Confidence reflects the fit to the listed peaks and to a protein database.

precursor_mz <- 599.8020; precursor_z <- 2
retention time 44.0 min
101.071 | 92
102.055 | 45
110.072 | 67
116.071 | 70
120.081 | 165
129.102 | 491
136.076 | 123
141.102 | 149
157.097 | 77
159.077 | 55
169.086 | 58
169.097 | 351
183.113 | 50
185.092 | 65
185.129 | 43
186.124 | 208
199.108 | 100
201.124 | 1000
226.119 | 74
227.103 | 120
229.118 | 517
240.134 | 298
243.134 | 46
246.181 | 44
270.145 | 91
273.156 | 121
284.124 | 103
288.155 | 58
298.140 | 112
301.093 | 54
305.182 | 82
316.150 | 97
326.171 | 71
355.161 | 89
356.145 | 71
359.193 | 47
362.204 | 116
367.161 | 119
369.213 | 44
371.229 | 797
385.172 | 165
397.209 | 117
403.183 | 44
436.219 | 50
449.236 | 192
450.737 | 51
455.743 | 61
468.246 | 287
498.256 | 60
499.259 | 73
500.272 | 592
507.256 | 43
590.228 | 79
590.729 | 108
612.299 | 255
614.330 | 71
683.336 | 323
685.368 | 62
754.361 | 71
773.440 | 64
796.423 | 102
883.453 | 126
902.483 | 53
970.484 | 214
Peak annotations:
y3 +KGT	305.182
y4 +G	362.204
y5 +S	449.236
y6 +Y	612.299
y7 +A	683.336
y8 +L	796.423
y9 +S	883.453
y10 +S	970.484
b2 +DL	229.118
b3 +S	316.150
b4 +S	403.183
y1-18	102.055
y2-18	159.077
b3-18	298.140
b4-18	385.172
b5-18	498.256
a2	201.124
a3	288.155
internal SGK	273.156
internal SSLA	359.193
internal YSGK	436.219
imm Y	136.076
Best match: DLSSLAYSGKGT
Estimated confidence: secure
Alternative assignments: none
Elemental formula: C51H83N13O20; Calculated mass: 1197.5877 Da; Intensity explained: 40%; Cleavages seen: 8 of 11; Protein match: Frataxin, mitochondrial (Fxn, O35943); Residues: 196-207; Precursor neutral mass: 1197.589 Da

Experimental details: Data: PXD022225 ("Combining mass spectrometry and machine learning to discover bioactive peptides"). Derived from Mus musculus. Peptidome map of seven metabolically active mouse tissues (liver, muscle, ileum, brain, pancreas, epididymal and subcutaneous fat) from four diabetes-research mouse groups: leptin receptor-deficient db/db versus db/+ on C57BL/KS, and C57BL/6J on low-fat versus high-fat diet, with 12 animals per group. The data were used to train a machine learning model that ranks candidate bioactive peptides, some of which were then tested for function. Recorded for this sample: material: brain; strain: C57BL/KS; genotype: Lepr db/+; health: lean control; time: age 15 weeks. Undigested sample; no protease applied. The data were collected using HCD fragmentation.